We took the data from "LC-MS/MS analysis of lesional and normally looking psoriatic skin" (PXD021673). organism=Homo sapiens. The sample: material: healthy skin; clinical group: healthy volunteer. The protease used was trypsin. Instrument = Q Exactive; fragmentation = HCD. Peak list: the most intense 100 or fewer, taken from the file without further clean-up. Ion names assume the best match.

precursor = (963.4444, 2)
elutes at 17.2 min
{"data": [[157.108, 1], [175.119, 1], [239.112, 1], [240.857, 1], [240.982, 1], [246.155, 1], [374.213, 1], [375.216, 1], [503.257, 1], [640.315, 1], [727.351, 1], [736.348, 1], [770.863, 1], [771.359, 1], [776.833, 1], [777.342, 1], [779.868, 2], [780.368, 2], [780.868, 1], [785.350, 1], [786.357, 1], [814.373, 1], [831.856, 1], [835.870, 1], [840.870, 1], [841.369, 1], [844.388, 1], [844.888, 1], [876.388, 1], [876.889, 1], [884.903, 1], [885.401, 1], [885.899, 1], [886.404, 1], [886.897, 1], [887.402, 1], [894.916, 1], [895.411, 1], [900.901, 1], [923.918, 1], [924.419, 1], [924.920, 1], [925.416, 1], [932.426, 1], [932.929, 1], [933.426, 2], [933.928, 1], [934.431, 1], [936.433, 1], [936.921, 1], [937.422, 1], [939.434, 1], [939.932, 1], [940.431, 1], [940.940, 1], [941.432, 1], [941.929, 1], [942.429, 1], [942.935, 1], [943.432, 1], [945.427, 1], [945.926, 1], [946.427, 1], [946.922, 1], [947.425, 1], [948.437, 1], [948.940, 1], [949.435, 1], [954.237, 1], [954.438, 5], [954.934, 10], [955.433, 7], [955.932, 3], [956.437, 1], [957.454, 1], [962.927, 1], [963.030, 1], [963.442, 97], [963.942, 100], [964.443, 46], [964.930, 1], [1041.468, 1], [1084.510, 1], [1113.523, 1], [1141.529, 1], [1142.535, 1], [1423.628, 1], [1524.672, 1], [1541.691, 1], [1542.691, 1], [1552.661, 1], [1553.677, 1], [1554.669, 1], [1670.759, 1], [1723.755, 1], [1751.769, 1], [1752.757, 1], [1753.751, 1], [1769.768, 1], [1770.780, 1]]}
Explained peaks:
m/z 175.119: y1 +R
m/z 246.155: y2 +A
m/z 374.213: y3 +Q
m/z 503.257: y4 +E
m/z 640.315: y5 +H
m/z 727.351: y6 +S
m/z 814.373: y7 +S
m/z 885.401: y8 +A
m/z 1084.510: y10 +QA
m/z 1141.529: y11 +G
m/z 736.348: y14^2 +SSR
m/z 779.868: y15^2 +S
m/z 844.388: y16^2 +E
m/z 894.916: y17^2 +T
m/z 239.112: b2 +HT
m/z 785.350: b7
m/z 1041.468: b10 +GQA
m/z 1423.628: b14
m/z 1552.661: b15 +E
m/z 776.833: b15^2
m/z 840.870: b16^2 +Q
m/z 1751.769: b17 +A
m/z 876.388: b17^2
m/z 157.108: y1-18
m/z 939.434: y9-17
m/z 1541.691: y15-17
m/z 770.863: y15-18^2
m/z 1670.759: y16-17
m/z 835.870: y16-17^2
m/z 831.856: b16-18^2
m/z 1524.672: a15
m/z 954.438: precursor-18^2
m/z 954.934: precursor-17^2
m/z 963.442: precursor^2
m/z 375.216: y3 iso1
m/z 771.359: y15-18^2 iso1
m/z 780.368: y15^2 iso1
m/z 780.868: y15^2 iso2
m/z 786.357: b7 iso1
m/z 841.369: b16^2 iso1
m/z 844.888: y16^2 iso1
m/z 876.889: b17^2 iso1
m/z 886.404: y8 iso1
m/z 887.402: y8 iso2
m/z 895.411: y17^2 iso1
m/z 940.431: y9-17 iso1
m/z 955.433: precursor-17^2 iso1
m/z 955.932: precursor-17^2 iso2
m/z 956.437: precursor-17^2 iso3
m/z 963.942: precursor^2 iso1
m/z 964.443: precursor^2 iso2
m/z 1142.535: y11 iso1
m/z 1542.691: y15-17 iso1
m/z 1553.677: b15 iso1
m/z 1554.669: b15 iso2
Best candidate: HTESSSRGQAASSHEQAR
Match confidence: 0.99
Mods: none | Chemical formula: C74H120N30O31 | Calculated monoisotopic mass: 1924.8736 Da | Intensity explained: 93% | Protein match: Filaggrin (FLG, P20930) | Observed mass: 1924.874 Da